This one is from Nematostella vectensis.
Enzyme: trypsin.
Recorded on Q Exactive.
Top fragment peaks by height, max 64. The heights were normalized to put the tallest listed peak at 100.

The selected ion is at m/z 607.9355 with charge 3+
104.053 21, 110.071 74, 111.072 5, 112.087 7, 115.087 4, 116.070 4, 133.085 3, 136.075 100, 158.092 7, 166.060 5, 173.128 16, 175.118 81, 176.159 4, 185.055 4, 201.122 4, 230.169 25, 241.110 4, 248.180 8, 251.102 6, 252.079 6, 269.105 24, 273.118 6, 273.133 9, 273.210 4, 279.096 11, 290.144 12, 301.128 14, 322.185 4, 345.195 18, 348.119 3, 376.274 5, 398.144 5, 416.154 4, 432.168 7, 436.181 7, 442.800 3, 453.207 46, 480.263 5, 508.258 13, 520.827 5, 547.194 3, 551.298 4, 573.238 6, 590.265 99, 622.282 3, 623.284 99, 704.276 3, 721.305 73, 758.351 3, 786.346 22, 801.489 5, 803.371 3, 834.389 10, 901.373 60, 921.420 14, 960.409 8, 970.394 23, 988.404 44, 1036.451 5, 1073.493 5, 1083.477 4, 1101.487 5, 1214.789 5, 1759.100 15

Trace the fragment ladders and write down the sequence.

The neutral mass of the precursor (m/z 607.9355, 3+) is 1820.785 Da.

y ladder from the C-terminus, baseline water + proton = 19.018:
y1 175.118: +156.100 = R
y2 290.144: +115.026 = D
y3 453.207: +163.063 = Y
y4 590.265: +137.058 = H
y5 721.305: +131.040 = M
y6 834.389: +113.084 = L/I
y7 921.420: +87.031 = S
y8 1036.451: +115.031 = D
MH+ exceeds the last y ion by 785.34, corresponding to a gap, left open

Stepping through the b ions from the N-terminus, beginning from a proton (1.007):
b1 345.195: +344.188 = D with the terminal +229.16
b2 508.258: +163.063 = Y
b3 623.284: +115.026 = D
b4 786.346: +163.062 = Y
b5 901.373: +115.027 = D
b6 988.404: +87.031 = S
b7 1101.487: +113.083 = L/I

[TMT6plex]-DYDYDSIMHYDR is the matched peptide, and its calculated mass is 1820.788 Da. The masses do not tell L from I, so that choice is not read from the ladders.

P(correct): 99%
Labelled peaks:
m/z 104.053: Imm-M
m/z 110.071: Imm-H
m/z 112.087: Imm-R-NH3
m/z 136.075: Imm-Y
m/z 158.092: y1-NH3
m/z 173.128: SI-CO internal
m/z 175.118: y1
m/z 201.122: SI internal
m/z 230.169: tag ion
m/z 241.110: MH-CO internal
m/z 251.102: YD-CO internal
m/z 269.105: MH internal
m/z 273.118: y2-NH3
m/z 273.133: HY-CO internal
m/z 279.096: YD internal
m/z 290.144: y2
m/z 301.128: HY internal
m/z 345.195: b1
m/z 416.154: HYD internal
m/z 432.168: MHY internal
m/z 436.181: y3-NH3
m/z 453.207: y3
m/z 480.263: a2
m/z 508.258: b2
m/z 547.194: MHYD internal
m/z 573.238: y4-NH3
m/z 590.265: y4
m/z 623.284: b3
m/z 704.276: y5-NH3
m/z 721.305: y5
m/z 758.351: a4
m/z 786.346: b4
m/z 834.389: y6
m/z 901.373: b5
m/z 921.420: y7
m/z 960.409: a6
m/z 970.394: b6-H2O
m/z 988.404: b6
m/z 1036.451: y8
m/z 1073.493: a7
m/z 1083.477: b7-H2O
m/z 1101.487: b7